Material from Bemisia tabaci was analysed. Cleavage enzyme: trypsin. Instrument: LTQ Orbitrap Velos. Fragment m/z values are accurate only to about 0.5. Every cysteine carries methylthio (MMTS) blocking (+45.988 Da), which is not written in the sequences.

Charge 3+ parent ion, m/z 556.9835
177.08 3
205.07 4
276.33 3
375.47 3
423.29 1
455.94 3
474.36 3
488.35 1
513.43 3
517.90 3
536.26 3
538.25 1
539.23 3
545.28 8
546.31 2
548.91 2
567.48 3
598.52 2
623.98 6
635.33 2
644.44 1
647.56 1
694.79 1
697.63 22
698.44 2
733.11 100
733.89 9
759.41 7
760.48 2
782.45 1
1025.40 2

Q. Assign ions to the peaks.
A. 177.08 a2 | 205.07 b2 | 455.94 b8^2 | 474.36 y4 | 513.43 b9^2 | 517.90 y9^2 | 536.26 b5 | 545.28 y5 | 546.31 y5 iso1 | 567.48 y10^2 | 598.52 b11^2 | 623.98 y11^2 | 635.33 b6 | 697.63 y12^2 | 733.11 y13^2 | 759.41 y7 | 760.48 y7 iso1 | 782.45 b7

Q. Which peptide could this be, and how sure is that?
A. {"GFAFIVFKDVAVIDK": "99%"}

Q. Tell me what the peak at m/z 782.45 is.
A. The signal at m/z 782.45 corresponds to b7, namely the first 7 residues (GFAFIVF), charge 1+.